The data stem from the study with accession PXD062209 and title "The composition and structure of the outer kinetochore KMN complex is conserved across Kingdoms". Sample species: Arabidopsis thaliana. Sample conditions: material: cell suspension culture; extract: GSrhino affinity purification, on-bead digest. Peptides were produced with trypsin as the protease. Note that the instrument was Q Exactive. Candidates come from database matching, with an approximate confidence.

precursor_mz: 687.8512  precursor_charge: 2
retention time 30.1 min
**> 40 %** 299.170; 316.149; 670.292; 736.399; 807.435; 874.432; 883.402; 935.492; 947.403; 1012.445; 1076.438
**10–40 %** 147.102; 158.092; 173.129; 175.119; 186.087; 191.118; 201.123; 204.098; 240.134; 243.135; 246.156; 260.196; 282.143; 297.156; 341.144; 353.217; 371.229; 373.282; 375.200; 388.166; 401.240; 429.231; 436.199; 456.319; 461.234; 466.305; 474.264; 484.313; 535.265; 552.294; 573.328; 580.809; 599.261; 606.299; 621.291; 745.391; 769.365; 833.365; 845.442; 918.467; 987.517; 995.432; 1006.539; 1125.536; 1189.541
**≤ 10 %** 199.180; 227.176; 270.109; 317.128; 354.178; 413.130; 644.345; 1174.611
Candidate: VDGPAQAYVVEAR
Confidence: firm
Modifications: none
Chemical formula: C60H95N17O20
Theoretical neutral mass: 1373.6939 Da
Bond coverage: 11 of 12
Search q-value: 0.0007
Neutral mass: 1373.688 Da
Residues the ladder does not order: V1-D2
Peak identities: {"y1-NH3": 158.09, "y1": 175.12, "y2": 246.16, "int(DGP)": 270.11, "int(PAQ)": 297.16, "int(DGPA)": 341.14, "int(GPAQ)": 354.18, "y3": 375.20, "y4": 474.26, "y10²⁺": 552.29, "y5": 573.33, "y11²⁺": 580.81, "b7-H2O": 621.29, "y6": 736.40, "y7": 807.44, "y8-NH3": 918.47, "y8": 935.49, "y9": 1006.54}
Likely also present: NALENYAYNM[Oxidation]R, 2+, precursor 687.81. Ions: b2 186.09, b3 299.17, y3 436.20, y4 599.26, y5 670.29, y6 833.37, y7 947.40, y8 1076.44